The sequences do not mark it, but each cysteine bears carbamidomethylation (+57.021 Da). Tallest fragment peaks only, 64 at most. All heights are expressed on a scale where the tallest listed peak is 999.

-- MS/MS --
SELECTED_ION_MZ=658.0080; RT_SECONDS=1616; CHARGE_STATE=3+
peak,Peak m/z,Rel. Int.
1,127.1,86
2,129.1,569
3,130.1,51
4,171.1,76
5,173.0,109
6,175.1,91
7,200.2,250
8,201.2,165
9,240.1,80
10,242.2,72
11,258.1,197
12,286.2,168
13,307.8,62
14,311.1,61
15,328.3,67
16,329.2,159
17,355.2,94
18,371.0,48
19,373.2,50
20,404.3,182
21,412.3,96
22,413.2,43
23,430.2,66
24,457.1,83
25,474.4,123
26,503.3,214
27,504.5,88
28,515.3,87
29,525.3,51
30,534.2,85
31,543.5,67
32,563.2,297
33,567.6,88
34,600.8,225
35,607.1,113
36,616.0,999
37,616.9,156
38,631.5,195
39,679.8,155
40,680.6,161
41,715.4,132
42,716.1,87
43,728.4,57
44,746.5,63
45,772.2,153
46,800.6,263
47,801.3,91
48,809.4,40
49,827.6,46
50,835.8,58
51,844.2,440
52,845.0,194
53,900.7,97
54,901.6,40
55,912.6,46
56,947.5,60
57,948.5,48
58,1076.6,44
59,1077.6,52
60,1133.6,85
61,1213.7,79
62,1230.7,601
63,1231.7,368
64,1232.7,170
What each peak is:
- y_11++, 616.0
- y_11, 1230.7
- y_16++, 844.2
- y_11 M+1, 1231.7
- y_16+++, 563.2
- y_15++, 800.6
- y_4, 503.3
- a_3, 258.1
- y_5, 631.5
- y_3, 404.3
- b_3, 286.2
- y_12++, 679.8
- y_14++, 772.2
- y_13++, 715.4
- y_8++, 474.4
- y_11-H2O++, 607.1
- b_2, 173.0
- y_17++, 900.7
- b_5-H2O, 412.3
- b_4-H2O, 355.2
- y_1, 175.1
- y_10++, 567.6
- y_14+++ or a_6, 515.3
- y_10, 1133.6
- y_15+++, 534.2
- y_11-NH3, 1213.7
- b_6, 543.5
- b_5, 430.2
- y_6, 746.5
- y_8, 947.5
- y_6-H2O, 728.4
- b_6-H2O, 525.3
- b_4, 373.2
- y_9, 1076.6
Leading candidate: GDLSGLAKPGESNDKVTQR
Confidence: 0.99
Chemical formula: C81H138N26O31
Calculated monoisotopic mass: 1971.0021 Da
Share of listed intensity explained: 64%
Bond coverage: 15 of 18
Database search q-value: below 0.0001

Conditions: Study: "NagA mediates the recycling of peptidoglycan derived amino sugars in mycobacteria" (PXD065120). Sample origin: Mycolicibacterium smegmatis. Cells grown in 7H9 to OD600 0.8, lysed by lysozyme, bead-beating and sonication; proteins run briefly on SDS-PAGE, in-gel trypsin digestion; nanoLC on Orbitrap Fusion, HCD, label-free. Sample details: material: whole cells; medium: Middlebrook 7H9; time: mid-exponential phase (OD600 0.8); genotype: wild type. Digest: trypsin. The mass spectrometer used for acquisition was Orbitrap Fusion. The fragment scans are low resolution (about ±0.5 m/z).